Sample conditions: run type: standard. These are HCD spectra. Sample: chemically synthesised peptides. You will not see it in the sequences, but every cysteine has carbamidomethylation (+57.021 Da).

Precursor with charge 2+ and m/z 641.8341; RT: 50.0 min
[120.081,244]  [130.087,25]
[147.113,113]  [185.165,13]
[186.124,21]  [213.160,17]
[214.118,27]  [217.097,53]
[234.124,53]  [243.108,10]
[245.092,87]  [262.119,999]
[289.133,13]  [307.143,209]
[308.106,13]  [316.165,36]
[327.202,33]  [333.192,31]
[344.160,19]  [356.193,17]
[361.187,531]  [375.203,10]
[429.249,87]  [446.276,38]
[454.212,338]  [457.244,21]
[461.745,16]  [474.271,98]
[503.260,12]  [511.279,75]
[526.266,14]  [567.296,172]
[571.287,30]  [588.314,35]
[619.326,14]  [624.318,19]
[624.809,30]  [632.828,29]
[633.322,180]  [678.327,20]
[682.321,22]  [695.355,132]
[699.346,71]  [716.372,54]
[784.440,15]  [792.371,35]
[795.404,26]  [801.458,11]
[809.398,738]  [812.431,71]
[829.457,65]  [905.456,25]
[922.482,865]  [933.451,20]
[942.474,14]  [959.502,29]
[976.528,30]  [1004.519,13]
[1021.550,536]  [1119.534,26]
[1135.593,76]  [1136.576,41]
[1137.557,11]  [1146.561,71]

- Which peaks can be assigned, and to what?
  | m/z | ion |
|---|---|
| 147.113 | y1 |
| 307.143 | y2 |
| 454.212 | y3 |
| 567.296 | y4 |
| 695.355 | y5 |
| 809.398 | y6 |
| 922.482 | y7 |
| 461.745 | y7^2 |
| 1021.550 | y8 |
| 511.279 | y8^2 |
| 1135.593 | y9 |
| 262.119 | b2 |
| 361.187 | b3 |
| 474.271 | b4 |
| 588.314 | b5 |
| 716.372 | b6 |
| 829.457 | b7 |
| 976.528 | b8 |
| 130.087 | y1-NH3 |
| 289.133 | y2-H2O |
| 678.327 | y5-NH3 |
| 792.371 | y6-NH3 |
| 905.456 | y7-NH3 |
| 1004.519 | y8-NH3 |
| 245.092 | b2-NH3 |
| 344.160 | b3-NH3 |
| 457.244 | b4-NH3 |
| 571.287 | b5-NH3 |
| 699.346 | b6-NH3 |
| 812.431 | b7-NH3 |
| 959.502 | b8-NH3 |
| 1119.534 | b9-NH3 |
| 234.124 | a2 |
| 333.192 | a3 |
| 446.276 | a4 |
| 801.458 | a7 |
| 632.828 | precursor-H2O^2 |
| 633.322 | precursor-NH3^2 |
| 185.165 | int VL-CO |
| 186.124 | int NV-CO |
| 213.160 | int VL |
| 214.118 | int NV |
| 243.108 | int NQ |
| 308.106 | int FC |
| 327.202 | int NVL |
| 356.193 | int LNQ |
| 503.260 | int NQIF |
| 120.081 | imm. F |

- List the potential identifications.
  FNVLNQIFCK
Probability: 99%

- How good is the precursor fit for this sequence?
  The error is -0.3 ppm, given a calculated m/z of 641.8343.

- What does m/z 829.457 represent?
  The annotation at m/z 829.457 is b7, which stands for the first 7 residues (FNVLNQI), charge 1+.